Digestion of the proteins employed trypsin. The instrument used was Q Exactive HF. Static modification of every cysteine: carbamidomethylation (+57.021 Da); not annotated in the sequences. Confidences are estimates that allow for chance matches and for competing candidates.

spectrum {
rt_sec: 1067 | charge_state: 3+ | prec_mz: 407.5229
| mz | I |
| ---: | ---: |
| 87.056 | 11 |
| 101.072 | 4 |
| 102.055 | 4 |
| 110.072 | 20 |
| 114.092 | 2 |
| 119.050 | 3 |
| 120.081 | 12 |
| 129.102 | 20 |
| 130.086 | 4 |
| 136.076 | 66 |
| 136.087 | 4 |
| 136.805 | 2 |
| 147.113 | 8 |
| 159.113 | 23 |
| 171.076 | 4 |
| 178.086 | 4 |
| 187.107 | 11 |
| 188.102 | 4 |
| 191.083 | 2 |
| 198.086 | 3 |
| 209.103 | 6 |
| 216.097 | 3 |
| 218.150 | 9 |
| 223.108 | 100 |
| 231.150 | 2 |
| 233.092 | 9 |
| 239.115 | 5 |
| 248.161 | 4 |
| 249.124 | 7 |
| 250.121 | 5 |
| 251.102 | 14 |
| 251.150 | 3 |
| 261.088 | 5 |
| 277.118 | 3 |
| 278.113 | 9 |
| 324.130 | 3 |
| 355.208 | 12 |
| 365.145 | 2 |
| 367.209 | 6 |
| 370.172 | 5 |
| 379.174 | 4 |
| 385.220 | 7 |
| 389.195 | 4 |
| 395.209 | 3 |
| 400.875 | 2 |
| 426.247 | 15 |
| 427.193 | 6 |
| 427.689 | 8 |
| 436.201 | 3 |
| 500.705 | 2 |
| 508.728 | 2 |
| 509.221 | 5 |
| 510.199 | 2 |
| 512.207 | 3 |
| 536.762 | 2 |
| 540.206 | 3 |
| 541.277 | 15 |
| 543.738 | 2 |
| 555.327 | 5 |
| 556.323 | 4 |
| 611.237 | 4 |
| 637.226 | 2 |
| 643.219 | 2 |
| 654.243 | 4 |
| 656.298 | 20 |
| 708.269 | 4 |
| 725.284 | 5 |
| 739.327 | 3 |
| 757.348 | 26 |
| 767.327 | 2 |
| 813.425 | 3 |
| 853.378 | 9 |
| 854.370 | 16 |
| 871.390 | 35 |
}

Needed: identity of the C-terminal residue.
Lysine (K)

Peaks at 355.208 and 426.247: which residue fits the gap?
Difference 71.039, in line with alanine (A) (residue mass 71.037).

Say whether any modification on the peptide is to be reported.
The answer is no.

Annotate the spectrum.
147.113: y1, 218.150: y2, 355.208: y3, 426.247: y4, 541.277: y5, 656.298: y6, 757.348: y7, 379.174: y7^2+, 871.390: y8, 436.201: y8^2+, 187.107: b2, 129.102: y1-H2O, 130.086: y1-NH3, 739.327: y7-H2O, 370.172: y7-H2O^2+, 853.378: y8-H2O, 854.370: y8-NH3, 427.193: y8-H2O^2+, 427.689: y8-NH3^2+, 508.728: y9-H2O^2+, 509.221: y9-NH3^2+, 159.113: a2, 188.102: int(NT-CO), 198.086: int(NT-H2O), 209.103: int(AH), 216.097: int(NT), 223.108: int(SY-CO), 233.092: int(SY-H2O), 250.121: int(YN-CO), 251.102: int(SY), 278.113: int(YN), 324.130: int(DAH), 365.145: int(SYN), 87.056: imm N, 110.072: imm H, 136.076: imm Y

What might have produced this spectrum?
VSYNTDDAHAK
Certainty: near certain, 99%
Other candidates: none

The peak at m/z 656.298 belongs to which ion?
m/z: 656.298 | Ion: y6 | Description: the last 6 residues (DDAHAK), charge 1+

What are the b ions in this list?
b2.

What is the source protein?
Oligopeptide ABC transporter (Binding lipoprotein) (BATR1942_03350, A0ABM5LUU7), residues 393 to 403.